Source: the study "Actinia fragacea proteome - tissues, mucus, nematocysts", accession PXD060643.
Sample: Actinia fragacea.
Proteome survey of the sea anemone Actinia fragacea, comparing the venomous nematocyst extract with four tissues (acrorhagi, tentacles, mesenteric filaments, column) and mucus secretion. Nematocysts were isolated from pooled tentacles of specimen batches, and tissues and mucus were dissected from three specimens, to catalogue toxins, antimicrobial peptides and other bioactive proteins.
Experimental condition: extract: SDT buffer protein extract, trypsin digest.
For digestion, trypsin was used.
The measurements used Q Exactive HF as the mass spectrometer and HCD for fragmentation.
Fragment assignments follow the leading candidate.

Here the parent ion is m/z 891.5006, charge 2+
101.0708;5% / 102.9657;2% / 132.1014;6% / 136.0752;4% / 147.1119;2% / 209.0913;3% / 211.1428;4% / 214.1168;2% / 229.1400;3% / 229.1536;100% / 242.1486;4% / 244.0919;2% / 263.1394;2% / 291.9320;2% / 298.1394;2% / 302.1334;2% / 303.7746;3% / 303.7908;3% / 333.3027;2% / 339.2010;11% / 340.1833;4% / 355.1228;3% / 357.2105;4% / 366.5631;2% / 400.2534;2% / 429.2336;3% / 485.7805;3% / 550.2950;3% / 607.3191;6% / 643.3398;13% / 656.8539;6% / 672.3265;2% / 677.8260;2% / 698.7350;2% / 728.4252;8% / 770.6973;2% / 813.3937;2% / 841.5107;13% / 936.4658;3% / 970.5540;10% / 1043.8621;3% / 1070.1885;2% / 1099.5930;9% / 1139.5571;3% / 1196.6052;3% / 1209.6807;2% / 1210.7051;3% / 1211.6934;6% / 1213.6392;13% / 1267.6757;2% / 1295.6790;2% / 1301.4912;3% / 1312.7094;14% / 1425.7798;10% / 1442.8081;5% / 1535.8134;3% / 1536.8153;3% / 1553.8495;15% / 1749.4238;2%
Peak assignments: imm. Q at 101.0708; y1 at 132.1014; y2-H2O at 211.1428; int(NV) at 214.1168; y2 at 229.1536; int(LQ) at 242.1486; int(EN) at 244.0919; y3-H2O at 339.2010; y3-NH3 at 340.1833; y3 at 357.2105; b4 at 400.2534; b9(2+) at 485.7805; b10(2+) at 550.2950; b11(2+) at 607.3191; b12(2+) at 656.8539; b7 at 728.4252; b8 at 841.5107; b9 at 970.5540; b10 at 1099.5930; b11-NH3 at 1196.6052; b11 at 1213.6392; b12-NH3 at 1295.6790; b12 at 1312.7094; b13 at 1425.7798; b14-H2O at 1535.8134; b14-NH3 at 1536.8153; b14 at 1553.8495
What it could be:
1. KGTITNILEENVLQPL	99%
Formula: C79H136N20O26
Calculated mass: 1780.9935 Da
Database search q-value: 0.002
Protein: T-complex protein 1 subunit delta (LOC116287567, A0A6P8HBP9)
Location: 495-510
Order taken from the database: K1-I4, T5-I7